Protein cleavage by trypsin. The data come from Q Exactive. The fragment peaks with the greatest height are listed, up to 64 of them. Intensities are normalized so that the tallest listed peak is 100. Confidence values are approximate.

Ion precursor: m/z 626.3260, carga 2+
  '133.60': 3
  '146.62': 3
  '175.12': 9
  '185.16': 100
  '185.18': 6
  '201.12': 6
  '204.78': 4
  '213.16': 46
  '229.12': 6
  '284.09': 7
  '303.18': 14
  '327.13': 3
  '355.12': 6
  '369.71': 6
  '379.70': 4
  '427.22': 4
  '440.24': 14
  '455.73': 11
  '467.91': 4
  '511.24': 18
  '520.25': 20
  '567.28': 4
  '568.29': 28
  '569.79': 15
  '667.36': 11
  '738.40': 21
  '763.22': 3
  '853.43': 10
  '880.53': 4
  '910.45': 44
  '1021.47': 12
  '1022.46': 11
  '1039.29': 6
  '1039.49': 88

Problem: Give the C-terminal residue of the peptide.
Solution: That is arginine (R).

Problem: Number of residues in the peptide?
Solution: The peptide is 11 residues long.

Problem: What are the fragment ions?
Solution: 185.16 [a2]; 1039.49 [y9]; 213.16 [b2]; 910.45 [y8]; 568.29 [y4]; 738.40 [y6]; 520.25 [y9(2+)]; 511.24 [y9-H2O(2+)]; 569.79 [y10(2+)]; 303.18 [y2]; 440.24 [y3]; 1021.47 [y9-H2O]; 455.73 [y8(2+)]; 667.36 [y5]; 1022.46 [y9-NH3]; 853.43 [y7]; 175.12 [y1]; 369.71 [y6(2+)]; 229.12 [int. VE]; 201.12 [int. VE-CO]; 567.28 [b6-H2O]; 427.22 [y7(2+)]

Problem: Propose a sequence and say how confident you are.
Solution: LVEGDAVQHQR (99%)

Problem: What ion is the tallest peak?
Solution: You are looking at a2 at m/z 185.16, which corresponds to the first 2 residues (LV), charge 1+, minus CO.

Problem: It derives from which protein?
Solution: Uncharacterized protein (C3747_19g297, A0A2V2XA37, Trypanosoma cruzi), residues 97 to 107; the same sequence is also encoded elsewhere (other genes: 1).

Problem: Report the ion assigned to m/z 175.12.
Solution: The peak at m/z 175.12 belongs to y1, i.e. the last residue (R), charge 1+.

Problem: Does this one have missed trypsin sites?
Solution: The peptide contains none.